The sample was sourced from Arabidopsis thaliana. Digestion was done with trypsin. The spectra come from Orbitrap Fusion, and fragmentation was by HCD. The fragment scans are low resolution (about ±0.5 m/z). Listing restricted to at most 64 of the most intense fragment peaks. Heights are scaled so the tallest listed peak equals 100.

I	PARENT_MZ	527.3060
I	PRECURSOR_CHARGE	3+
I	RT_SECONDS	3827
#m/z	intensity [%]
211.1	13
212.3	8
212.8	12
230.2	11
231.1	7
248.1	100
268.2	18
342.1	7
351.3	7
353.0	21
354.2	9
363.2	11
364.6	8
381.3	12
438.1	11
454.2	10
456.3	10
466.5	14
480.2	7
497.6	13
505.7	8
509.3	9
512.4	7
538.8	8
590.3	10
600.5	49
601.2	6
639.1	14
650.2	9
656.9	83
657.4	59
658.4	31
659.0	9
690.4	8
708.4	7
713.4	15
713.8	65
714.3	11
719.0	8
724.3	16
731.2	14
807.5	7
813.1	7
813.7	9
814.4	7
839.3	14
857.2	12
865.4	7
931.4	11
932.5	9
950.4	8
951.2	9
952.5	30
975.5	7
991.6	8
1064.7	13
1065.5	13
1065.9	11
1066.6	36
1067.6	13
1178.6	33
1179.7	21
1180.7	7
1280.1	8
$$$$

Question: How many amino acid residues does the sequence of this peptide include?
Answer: 14 residues.

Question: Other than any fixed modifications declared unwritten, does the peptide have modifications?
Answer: No modification to report.

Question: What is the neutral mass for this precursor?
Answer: 1578.896 Da, the result of (m/z minus 1.00728) times 3.

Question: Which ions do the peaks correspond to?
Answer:
y2-18: 230.2
y2: 248.1
b3: 268.2
y3: 363.2
b4: 381.3
y10^2+: 600.5
y11^2+: 656.9
b13-18^2+: 708.4
y12^2+: 713.8
b9: 991.6

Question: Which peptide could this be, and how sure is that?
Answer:
1. GPLLLRPDEILDTK (0.99)

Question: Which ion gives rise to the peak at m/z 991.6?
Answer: m/z 991.6 is labelled b9, which refers to the first 9 residues (GPLLLRPDE), charge 1+.

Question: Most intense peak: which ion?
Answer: m/z 248.1 is y2: the last 2 residues (TK), charge 1+.

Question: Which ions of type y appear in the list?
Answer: y2, y3, y10, y11 and y12.

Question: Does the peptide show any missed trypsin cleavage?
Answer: Zero missed sites.